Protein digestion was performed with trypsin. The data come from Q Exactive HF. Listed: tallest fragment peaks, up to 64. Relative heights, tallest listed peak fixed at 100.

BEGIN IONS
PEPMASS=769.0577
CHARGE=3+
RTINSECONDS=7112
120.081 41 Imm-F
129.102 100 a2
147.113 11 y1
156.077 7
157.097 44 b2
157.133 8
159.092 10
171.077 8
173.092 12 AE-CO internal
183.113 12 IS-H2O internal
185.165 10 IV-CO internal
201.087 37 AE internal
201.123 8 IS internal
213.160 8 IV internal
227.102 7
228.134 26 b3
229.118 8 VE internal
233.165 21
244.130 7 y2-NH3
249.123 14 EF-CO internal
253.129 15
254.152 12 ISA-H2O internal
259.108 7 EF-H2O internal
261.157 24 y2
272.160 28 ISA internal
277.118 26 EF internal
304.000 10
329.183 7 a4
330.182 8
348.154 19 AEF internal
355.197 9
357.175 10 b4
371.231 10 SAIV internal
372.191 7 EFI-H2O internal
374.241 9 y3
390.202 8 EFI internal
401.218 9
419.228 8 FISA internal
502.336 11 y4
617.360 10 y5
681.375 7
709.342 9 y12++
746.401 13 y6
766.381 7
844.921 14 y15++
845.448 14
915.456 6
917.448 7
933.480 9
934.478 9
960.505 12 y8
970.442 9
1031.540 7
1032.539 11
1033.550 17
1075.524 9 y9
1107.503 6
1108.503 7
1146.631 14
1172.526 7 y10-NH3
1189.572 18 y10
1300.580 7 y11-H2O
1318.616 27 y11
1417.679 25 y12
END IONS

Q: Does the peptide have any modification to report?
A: None.

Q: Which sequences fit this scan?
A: GVAEFISAIVENDDVEDKINK
Probability correct: 0.99
Lower-ranked matches: none found

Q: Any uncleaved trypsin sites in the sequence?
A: Cleavage was missed after K18, for a total of 1.

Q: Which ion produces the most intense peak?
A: The signal at m/z 129.102 corresponds to a2, namely the first 2 residues (GV), charge 1+, minus CO.